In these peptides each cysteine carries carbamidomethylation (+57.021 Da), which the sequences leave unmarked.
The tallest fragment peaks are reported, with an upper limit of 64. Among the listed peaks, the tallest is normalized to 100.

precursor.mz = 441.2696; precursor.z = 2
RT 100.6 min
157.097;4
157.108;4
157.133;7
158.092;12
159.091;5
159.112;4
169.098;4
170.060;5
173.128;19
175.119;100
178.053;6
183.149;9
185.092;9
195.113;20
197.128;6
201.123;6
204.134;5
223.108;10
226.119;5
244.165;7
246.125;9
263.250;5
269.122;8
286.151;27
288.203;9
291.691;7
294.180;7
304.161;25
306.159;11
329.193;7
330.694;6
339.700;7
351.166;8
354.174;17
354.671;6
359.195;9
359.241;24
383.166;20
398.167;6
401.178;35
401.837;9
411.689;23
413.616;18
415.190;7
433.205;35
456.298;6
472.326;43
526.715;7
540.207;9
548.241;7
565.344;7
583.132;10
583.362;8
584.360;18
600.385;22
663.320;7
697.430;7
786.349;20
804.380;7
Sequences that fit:
- RTAPPALR, almost certain
Modifications: none | Formula: C38H68N14O10 | Calculated mass: 880.5243 Da | Error: +0.4 ppm | From protein: Solute carrier family 2, facilitated glucose transporter member 8 (Slc2a8, Q9JIF3) | Organism: Mus musculus | Precursor neutral mass: 880.525 Da | Stretches of unproven order: R1-A3
Fragment annotation: y1-H2O 157.108, y1-NH3 158.092, y1 175.119, y2 288.203, b3 329.193, y3 359.241, y4 456.298

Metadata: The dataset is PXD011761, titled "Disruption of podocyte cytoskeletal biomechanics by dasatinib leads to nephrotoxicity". In terms of species, the sample is from Mus musculus. Digested with trypsin. The instrument used was Q Exactive.